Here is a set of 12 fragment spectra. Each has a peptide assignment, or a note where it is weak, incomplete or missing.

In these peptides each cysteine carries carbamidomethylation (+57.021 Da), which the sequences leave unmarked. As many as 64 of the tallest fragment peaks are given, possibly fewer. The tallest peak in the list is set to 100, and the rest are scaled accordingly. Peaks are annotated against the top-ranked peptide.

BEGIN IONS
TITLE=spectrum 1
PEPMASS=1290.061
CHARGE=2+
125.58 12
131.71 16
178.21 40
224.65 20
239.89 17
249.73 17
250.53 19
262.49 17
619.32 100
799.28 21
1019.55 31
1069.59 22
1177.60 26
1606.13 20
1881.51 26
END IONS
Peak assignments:
mz,ion
619.32,y6
1019.55,y10
1177.60,y12
Hits:
  TGGSSYSDNM(ox)EEQSATSLVSAASQR (toss-up)

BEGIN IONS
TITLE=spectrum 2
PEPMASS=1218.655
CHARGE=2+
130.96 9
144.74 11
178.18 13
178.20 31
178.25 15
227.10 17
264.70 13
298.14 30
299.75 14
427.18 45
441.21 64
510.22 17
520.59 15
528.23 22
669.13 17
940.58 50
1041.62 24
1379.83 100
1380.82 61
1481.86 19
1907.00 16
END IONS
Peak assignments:
mz,ion
1379.83,y13
441.21,b4-H2O
940.58,y8
427.18,int(PEAE)
298.14,int(APE)
1041.62,y9
528.23,int(PEAET)
Hits:
  (pyro)-QFISAPEAETPAAVTPNIELVKK (toss-up)

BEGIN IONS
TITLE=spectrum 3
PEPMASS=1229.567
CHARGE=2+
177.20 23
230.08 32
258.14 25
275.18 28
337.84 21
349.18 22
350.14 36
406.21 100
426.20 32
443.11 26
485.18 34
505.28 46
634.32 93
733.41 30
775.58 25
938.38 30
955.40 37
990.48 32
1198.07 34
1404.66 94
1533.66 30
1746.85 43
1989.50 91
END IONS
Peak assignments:
mz,ion
406.21,y3
1404.66,y12
634.32,y5
505.28,y4
1746.85,y15
955.40,b8
350.14,b3-CH4SO
485.18,b4
990.48,y8
938.38,b8-NH3
275.18,y2
258.14,y2-NH3
Hits:
  EM(ox)HAQVQDVGEDLEQVEVMQK (very likely)
Matched intensity: 62% | Residues whose order the peaks leave open: E1-A4, Q5-V6, Q7-D8, G10-L13, E14-V16, Q20-K21

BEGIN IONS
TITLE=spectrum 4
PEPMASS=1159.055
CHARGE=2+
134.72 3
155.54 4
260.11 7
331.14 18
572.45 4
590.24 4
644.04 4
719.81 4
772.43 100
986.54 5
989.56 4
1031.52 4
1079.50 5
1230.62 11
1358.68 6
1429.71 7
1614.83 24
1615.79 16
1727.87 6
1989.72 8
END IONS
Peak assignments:
mz,ion
772.43,y8
331.14,b3
1230.62,y14
260.11,b2
1429.71,y16
1358.68,y15
1727.87,y19
1031.52,y11
590.24,b5
Hits:
  MQAMQIGQAQAGASGDPGSSVIGR (very likely)
Matched intensity: 67% | Source protein: Piwi-like protein Siwi (LOC113497222, A0A7E5VWI4) | Residues whose order the peaks leave open: M1-Q2, M4-Q5, I6-Q8, A11-A13, S14-D16, P17-R24

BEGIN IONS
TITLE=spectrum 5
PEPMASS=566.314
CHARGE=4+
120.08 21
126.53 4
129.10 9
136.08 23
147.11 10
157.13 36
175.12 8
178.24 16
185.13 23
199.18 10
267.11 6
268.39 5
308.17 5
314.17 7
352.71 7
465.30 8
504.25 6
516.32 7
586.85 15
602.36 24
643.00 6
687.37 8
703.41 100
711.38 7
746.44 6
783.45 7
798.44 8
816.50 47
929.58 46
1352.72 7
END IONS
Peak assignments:
mz,ion
703.41,y6
816.50,y7
929.58,y8
157.13,a2
602.36,y5
185.13,b2
136.08,Imm-Y
586.85,y11^2
175.12,y1
465.30,y8^2
798.44,b7
314.17,b3
Hits:
  LAEIKNEYESGVLLTGELKR (very likely)
Matched intensity: 70% | Source protein: Tryptophan--tRNA ligase, cytoplasmic (LOC113498613, A0A7E5W1V2) | Residues whose order the peaks leave open: L1-A2, I4-E7, Y8-E9, S10-V12, G16-K19

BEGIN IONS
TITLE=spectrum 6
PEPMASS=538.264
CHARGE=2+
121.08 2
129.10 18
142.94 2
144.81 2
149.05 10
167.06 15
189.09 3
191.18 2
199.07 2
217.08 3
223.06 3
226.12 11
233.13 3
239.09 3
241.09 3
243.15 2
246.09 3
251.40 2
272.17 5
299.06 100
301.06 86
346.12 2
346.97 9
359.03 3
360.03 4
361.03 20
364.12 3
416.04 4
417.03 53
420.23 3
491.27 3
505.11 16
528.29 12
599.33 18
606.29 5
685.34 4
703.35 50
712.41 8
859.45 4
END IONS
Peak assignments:
mz,ion
599.33,y5
528.29,y4
712.41,y6
272.17,y2
859.45,y7
364.12,b3
217.08,b2
189.09,a2
199.07,b2-H2O
Hits:
  SEM(ox)IAQQPR (very likely)
Matched intensity: 11% | Source protein: Exportin-7-B isoform X1 (LOC113505558, A0A7E5WTJ2) | Residues whose order the peaks leave open: S1-E2, P8-R9

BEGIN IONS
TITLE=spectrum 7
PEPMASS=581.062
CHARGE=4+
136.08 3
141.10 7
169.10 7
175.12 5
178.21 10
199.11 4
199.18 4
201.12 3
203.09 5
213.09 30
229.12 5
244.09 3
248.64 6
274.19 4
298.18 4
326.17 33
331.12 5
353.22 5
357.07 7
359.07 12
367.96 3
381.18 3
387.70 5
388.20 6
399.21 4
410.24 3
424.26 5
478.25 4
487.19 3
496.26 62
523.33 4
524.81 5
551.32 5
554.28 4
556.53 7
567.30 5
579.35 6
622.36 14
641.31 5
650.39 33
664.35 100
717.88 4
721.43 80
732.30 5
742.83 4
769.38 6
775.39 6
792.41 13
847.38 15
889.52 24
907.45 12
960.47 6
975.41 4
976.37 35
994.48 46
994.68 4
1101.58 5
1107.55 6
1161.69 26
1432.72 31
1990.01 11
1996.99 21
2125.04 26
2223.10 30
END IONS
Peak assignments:
mz,ion
664.35,y6
721.43,b8
496.26,y4
994.48,y9
650.39,b7
326.17,int(PDL)
1432.72,y13
213.09,int(PD)
889.52,b10
792.41,y7
907.45,y8
141.10,int(AP-CO)
169.10,int(AP)
1107.55,y10
388.20,y7-NH3^2
248.64,y4^2
775.39,y7-NH3
579.35,b6
387.70,y7-H2O^2
1101.58,b12
551.32,int(PTPLAA)
229.12,int(DL)
567.30,y5
424.26,int(PLAAA)
331.12,int(SDQ)
353.22,int(PLAA)
175.12,y1
641.31,int(PDLLSD)
399.21,y3
554.28,y10^2
478.25,y13^3
199.11,int(PT)
298.18,b3
201.12,int(LS)
244.09,int(DQ)
381.18,int(PAPD)
Hits:
  VPTPLAAAPAPDLLSDQPAPHSR (near certain)
Matched intensity: 68% | Source protein: Microtubule-associated protein 1A-like (LOC113508695, A0A7E5X2Y6) | Residues whose order the peaks leave open: V1-T3, P4-A6, P9-A10, P11-D12, H21-S22

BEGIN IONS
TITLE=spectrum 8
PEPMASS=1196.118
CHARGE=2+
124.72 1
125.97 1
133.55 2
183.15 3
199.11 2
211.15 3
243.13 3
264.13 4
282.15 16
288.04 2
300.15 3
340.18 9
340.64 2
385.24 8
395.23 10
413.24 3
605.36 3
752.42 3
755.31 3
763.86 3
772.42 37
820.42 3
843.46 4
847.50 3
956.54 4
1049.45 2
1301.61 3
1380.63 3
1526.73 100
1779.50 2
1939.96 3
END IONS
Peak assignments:
mz,ion
1526.73,y15
772.42,y8
282.15,int(PTT-H2O)
340.18,b3
843.46,y9
956.54,y10
413.24,int(LPTT)
763.86,y15^2
300.15,int(PTT)
752.42,b7
211.15,int(LP)
847.50,b8-H2O
1301.61,y13
243.13,b2
183.15,int(LP-CO)
820.42,y16^2
199.11,int(PT)
Hits:
  ELPLPTTIPQDDDLAPTAAGIDK (very likely)
Matched intensity: 81% | Source protein: Elongator complex protein 4 (LOC113508263, A0A7E5X1H9) | Residues whose order the peaks leave open: E1-L2, L4-T7, P9-Q10, P16-K23

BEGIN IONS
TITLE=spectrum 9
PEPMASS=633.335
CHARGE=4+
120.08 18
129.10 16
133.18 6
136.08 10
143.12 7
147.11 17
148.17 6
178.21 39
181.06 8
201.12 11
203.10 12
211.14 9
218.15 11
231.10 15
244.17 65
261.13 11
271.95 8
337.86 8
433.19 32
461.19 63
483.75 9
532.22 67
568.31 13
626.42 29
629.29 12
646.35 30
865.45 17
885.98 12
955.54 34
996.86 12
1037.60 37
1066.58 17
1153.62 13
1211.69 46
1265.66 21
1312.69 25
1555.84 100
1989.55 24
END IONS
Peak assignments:
mz,ion
1555.84,y14
244.17,y2
1211.69,y10
1265.66,precursor^2
147.11,y1
129.10,y1-H2O
568.31,y21^4
261.13,b2
Hits:
  M(ox)LEGVTISQGGVMPHIEHQLLPK (very likely)
Matched intensity: 32% | Source protein: Histone H2A (LOC113495349, A0A7E5VNH9) | Residues whose order the peaks leave open: M1-L2, E3-Q9, G10-M13, P14-L21

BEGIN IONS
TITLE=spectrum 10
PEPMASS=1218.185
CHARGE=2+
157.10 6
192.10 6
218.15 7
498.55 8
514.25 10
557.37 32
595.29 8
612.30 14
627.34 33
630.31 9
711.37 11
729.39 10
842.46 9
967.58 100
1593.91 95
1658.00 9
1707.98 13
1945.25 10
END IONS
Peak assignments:
mz,ion
967.58,y9
1593.91,y15
627.34,int(PDSTLI)
557.37,y5
612.30,b6-H2O
711.37,b7-H2O
514.25,int(PDSTL)
729.39,b7
842.46,b8
630.31,b6
Hits:
  AQETTVVIPDSTLIPDVVPLTVK (toss-up)

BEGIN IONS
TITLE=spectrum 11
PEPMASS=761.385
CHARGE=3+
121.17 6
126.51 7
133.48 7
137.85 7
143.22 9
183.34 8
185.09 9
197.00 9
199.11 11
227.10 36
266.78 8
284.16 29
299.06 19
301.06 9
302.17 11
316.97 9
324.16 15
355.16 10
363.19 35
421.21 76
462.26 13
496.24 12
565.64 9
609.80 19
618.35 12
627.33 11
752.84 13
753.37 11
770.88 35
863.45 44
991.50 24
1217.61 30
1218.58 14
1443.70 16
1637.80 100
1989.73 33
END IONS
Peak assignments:
mz,ion
1637.80,y16
421.21,int(EPPP)
863.45,y9
227.10,int(EP)
363.19,y3
770.88,y15^2
1217.61,y12
284.16,b3-H2O
991.50,y10
1443.70,y14
324.16,int(EPP)
462.26,y4
618.35,y6
627.33,b6-H2O
302.17,b3
199.11,int(EP-CO)
355.16,int(PEQ)
185.09,b2-H2O
Hits:
  TTVITEPPPEPEQGTSGVVSEK (very likely)
Matched intensity: 71% | Residues whose order the peaks leave open: T1-V3, I4-E6, P9-E10, P11-E12, G14-S16, G17-V18, S20-K22

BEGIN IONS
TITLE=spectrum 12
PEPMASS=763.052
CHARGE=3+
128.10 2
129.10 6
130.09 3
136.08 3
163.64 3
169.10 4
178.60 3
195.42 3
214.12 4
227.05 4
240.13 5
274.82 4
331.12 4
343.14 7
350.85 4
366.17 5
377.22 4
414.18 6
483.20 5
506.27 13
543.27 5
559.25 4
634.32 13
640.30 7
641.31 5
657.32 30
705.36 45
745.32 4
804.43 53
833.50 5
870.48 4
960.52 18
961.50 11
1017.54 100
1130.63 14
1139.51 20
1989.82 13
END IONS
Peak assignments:
mz,ion
1017.54,y10
804.43,y7
705.36,y6
657.32,b7
1139.51,b12-H2O
960.52,y9
1130.63,y11
506.27,y4
634.32,y5
343.14,int(NPM)
640.30,b7-NH3
414.18,int(PMNA)
129.10,y1-H2O
543.27,b6
240.13,b3-H2O
377.22,y3
169.10,b2-H2O
214.12,int(GGV)
130.09,y1-NH3
Hits:
  VSAGDLNPMNASIGGVVAQEVMK (likely)
  VSAGDLNPM(ox)NAAIGGVVAQEVMK (long shot)

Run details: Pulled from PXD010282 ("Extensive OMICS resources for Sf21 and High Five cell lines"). Species listed for the study: Spodoptera frugiperda and Trichoplusia ni. Cleavage enzyme: trypsin. Where isotope peaks gave a fragment's charge, it was converted to its singly charged m/z.